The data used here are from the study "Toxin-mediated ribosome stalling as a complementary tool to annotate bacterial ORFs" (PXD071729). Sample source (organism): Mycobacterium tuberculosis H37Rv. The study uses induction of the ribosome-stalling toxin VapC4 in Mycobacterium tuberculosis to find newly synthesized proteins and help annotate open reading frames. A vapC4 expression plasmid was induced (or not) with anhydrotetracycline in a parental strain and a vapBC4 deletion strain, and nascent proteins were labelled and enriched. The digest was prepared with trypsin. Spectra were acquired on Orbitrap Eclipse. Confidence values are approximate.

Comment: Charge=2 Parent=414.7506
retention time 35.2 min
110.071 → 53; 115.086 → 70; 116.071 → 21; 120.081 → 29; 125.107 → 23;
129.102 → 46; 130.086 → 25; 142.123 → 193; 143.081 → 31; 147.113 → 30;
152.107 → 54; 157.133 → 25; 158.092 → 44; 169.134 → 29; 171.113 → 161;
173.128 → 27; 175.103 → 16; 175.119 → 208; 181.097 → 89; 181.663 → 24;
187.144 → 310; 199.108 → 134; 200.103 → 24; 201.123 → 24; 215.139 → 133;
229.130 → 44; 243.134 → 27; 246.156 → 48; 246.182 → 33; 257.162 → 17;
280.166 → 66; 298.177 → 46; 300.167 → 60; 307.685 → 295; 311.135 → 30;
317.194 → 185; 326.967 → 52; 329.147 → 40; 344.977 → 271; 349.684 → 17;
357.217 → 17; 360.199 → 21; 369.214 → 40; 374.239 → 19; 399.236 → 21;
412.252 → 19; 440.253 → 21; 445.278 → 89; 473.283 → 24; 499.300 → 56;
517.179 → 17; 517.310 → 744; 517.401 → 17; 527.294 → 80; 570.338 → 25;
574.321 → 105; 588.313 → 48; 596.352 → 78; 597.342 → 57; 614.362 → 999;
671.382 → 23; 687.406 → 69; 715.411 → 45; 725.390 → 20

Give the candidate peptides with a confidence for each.
#1 ITPTVAAR	confident, 99%

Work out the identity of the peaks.
115.086 = int(AA-28); 143.081 = int(AA); 158.092 = y(1)-17; 171.113 = int(VA); 173.128 = int(TV-28); 175.119 = y(1); 181.097 = int(TP-18); 187.144 = a(2); 199.108 = int(TP); 201.123 = int(TV); 215.139 = b(2); 229.130 = y(2)-17; 246.156 = y(2); 280.166 = int(PTV-18); 298.177 = int(PTV); 300.167 = y(3)-17; 307.685 = y(6)^2; 317.194 = y(3); 369.214 = int(PTVA); 399.236 = y(4)-17; 440.253 = int(PTVAA); 499.300 = y(5)-18; 517.310 = y(5); 596.352 = y(6)-18; 597.342 = y(6)-17; 614.362 = y(6); 715.411 = y(7)

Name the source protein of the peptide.
Methyltransferase (Rv3528c, I6YGE4), residues 66 to 73.